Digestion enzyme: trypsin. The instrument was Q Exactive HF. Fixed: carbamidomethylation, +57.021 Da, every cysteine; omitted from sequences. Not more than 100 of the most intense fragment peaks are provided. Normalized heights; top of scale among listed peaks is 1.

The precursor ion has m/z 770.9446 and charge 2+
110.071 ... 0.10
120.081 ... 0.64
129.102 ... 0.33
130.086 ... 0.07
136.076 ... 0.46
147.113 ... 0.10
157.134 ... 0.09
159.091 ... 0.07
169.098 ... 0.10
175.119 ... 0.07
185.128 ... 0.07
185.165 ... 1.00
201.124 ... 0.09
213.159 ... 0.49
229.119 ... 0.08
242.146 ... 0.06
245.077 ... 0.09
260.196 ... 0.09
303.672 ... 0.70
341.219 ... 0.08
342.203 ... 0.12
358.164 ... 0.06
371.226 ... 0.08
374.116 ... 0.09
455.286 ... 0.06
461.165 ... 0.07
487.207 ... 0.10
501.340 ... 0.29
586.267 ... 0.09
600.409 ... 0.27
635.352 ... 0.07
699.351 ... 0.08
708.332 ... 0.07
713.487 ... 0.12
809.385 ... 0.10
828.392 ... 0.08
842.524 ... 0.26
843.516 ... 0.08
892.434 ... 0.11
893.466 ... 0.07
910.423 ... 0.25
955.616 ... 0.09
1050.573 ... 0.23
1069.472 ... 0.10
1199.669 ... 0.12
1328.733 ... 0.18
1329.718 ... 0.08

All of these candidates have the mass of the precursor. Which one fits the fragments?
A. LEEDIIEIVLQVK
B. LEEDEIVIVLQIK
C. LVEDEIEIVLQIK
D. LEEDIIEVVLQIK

C
The number of matched b and y ions is 2 for A, 7 for B, 14 for C and 5 for D.

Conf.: 0.99
Peak assignments: 129.102 (y1-H2O), 130.086 (y1-NH3), 147.113 (y1), 185.165 (a2), 201.124 (int(VE-CO)), 213.159 (b2), 229.119 (int(VE)), 245.077 (int(ED)), 260.196 (y2), 341.219 (int(VLQ)), 342.203 (b3), 371.226 (y3-NH3), 374.116 (int(EDE)), 455.286 (int(IEIV)), 501.340 (y4), 586.267 (b5), 600.409 (y5), 699.351 (b6), 713.487 (y6), 828.392 (b7), 842.524 (y7), 955.616 (y8), 1199.669 (y10), 1328.733 (y11)